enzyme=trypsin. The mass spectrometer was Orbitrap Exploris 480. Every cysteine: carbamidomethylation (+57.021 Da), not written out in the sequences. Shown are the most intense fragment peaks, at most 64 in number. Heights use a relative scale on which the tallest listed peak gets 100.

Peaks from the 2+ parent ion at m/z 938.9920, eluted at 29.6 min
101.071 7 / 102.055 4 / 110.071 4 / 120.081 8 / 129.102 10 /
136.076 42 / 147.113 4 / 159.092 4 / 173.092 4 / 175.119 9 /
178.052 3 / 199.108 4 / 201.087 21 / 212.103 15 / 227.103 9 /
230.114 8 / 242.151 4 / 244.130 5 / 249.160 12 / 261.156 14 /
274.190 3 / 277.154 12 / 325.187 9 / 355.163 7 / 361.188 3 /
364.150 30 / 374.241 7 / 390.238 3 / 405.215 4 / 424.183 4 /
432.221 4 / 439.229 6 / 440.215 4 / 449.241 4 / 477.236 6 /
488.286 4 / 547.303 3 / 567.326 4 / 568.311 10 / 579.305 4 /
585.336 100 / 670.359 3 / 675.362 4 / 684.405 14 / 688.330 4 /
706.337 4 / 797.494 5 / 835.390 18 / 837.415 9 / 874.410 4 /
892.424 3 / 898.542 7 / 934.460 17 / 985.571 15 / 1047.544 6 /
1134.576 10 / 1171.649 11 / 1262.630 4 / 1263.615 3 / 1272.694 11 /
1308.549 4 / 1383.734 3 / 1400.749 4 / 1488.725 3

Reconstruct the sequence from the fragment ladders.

The precursor has m/z 938.9920 and charge 2+, which gives a neutral mass of 1875.969 Da.

y ions, from the C-terminus, starting at water plus a proton (19.018):
y1 147.113: +128.095 = K
y2 261.156: +114.043 = N
y3 374.241: +113.085 = L/I
y4 488.286: +114.045 = N
y5 585.336: +97.050 = P
y6 684.405: +99.069 = V
y7 797.494: +113.089 = L/I
y8 898.542: +101.048 = T
y9 985.571: +87.029 = S
y10 1171.649: +186.078 = W
y11 1272.694: +101.045 = T
y12 1400.749: +128.055 = Q
End of the y ladder to MH+: 476.23 = a gap that this step does not resolve

b fragments, read from the N-terminus, starting with one proton (1.007):
b2 201.087: +200.080 = a gap, perhaps A + E
b3 364.150: +163.063 = Y
b4 477.236: +113.086 = L/I
b6 706.337: +229.101 = a gap, perhaps Q + T
b7 892.424: +186.087 = W

Sequence with mass gaps: [200.080 Da]YLQTWSTLVPNLNK. L = Leu or Ile.

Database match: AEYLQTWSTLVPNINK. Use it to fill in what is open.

Gap 200.080 -> AE (200.080)
The peptide's calculated mass is 1875.973 Da.

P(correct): 0.99
Ion assignments:
- 585.336: y5
- 136.076: imm(Y)
- 364.150: b3
- 201.087: b2
- 212.103: int PN
- 985.571: y9
- 261.156: y2
- 684.405: y6
- 249.160: int YL-CO
- 277.154: int YL
- 1171.649: y10
- 1272.694: y11
- 568.311: y5-NH3
- 129.102: y1-H2O
- 325.187: int PNI
- 230.114: int QT
- 101.071: imm(Q)
- 374.241: y3
- 898.542: y8
- 477.236: b4
- 439.229: int PNIN
- 797.494: y7
- 244.130: y2-NH3
- 1400.749: y12
- 706.337: b6
- 488.286: y4
- 147.113: y1
- 173.092: a2
- 102.055: imm(E)
- 449.241: a4
- 242.151: int LQ
- 405.215: int YLQ
- 688.330: b6-H2O
- 874.410: b7-H2O
- 159.092: imm(W)
- 1383.734: y12-NH3
- 892.424: b7